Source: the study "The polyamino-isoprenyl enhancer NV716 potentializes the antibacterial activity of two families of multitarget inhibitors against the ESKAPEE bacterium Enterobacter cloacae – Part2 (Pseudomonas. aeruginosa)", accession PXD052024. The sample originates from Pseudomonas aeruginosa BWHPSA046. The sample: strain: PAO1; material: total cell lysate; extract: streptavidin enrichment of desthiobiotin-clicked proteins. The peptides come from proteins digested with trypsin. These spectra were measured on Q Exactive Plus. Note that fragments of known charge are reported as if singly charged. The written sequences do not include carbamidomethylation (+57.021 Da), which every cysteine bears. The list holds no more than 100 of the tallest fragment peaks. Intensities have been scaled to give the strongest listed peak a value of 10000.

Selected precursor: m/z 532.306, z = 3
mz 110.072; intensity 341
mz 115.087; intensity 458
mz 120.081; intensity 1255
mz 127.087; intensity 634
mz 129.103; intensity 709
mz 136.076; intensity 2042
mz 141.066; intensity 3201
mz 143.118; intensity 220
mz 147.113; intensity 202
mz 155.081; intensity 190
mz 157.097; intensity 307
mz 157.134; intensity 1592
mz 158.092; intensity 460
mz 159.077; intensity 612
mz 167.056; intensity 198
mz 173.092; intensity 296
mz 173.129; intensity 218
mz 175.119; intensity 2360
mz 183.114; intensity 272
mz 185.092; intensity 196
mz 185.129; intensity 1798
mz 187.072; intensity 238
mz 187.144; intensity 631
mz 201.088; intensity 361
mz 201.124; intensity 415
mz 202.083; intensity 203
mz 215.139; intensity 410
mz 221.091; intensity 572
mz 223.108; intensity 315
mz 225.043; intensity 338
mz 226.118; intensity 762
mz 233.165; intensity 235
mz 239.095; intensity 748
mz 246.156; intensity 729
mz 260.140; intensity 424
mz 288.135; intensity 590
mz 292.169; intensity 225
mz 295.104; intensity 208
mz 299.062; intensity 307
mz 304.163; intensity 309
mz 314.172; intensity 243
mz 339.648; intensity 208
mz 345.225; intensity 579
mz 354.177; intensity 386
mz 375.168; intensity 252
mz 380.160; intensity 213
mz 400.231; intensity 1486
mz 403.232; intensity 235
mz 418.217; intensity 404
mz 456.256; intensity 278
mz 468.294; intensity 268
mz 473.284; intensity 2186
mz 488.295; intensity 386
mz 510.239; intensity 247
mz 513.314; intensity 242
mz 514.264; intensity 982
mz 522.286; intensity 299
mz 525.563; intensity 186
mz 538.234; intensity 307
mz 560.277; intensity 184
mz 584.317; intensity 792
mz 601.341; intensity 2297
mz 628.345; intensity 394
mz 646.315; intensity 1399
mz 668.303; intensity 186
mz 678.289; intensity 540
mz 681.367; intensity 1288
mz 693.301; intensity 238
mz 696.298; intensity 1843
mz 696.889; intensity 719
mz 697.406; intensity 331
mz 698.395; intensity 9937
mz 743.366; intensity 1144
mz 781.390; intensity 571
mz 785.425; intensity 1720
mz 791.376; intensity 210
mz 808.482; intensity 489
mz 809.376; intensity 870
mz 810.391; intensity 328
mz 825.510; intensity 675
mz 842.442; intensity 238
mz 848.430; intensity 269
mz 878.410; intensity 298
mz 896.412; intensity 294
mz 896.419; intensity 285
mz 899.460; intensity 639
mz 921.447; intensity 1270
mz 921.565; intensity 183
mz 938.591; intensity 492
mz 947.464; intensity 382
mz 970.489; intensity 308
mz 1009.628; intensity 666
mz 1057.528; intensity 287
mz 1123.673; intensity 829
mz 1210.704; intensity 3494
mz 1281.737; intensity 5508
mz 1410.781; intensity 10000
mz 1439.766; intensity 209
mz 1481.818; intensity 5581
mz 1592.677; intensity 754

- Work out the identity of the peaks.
  157.134,a2
158.092,y1-17
175.119,y1
185.129,b2
226.118,internal-PGA
314.172,b3
513.314,y5
696.889,y14-18(2+)
808.482,y8-17
825.510,y8
921.565,y9-17
938.591,y9
1009.628,y10
1123.673,y11
1210.704,y12
1281.737,y13
1410.781,y14
1481.818,y15

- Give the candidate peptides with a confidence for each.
  LAEASNALGVRPGALR
Reliability: 0.98

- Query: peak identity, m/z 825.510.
  m/z 825.510 = y8; the last 8 residues (GVRPGALR), charge 1+.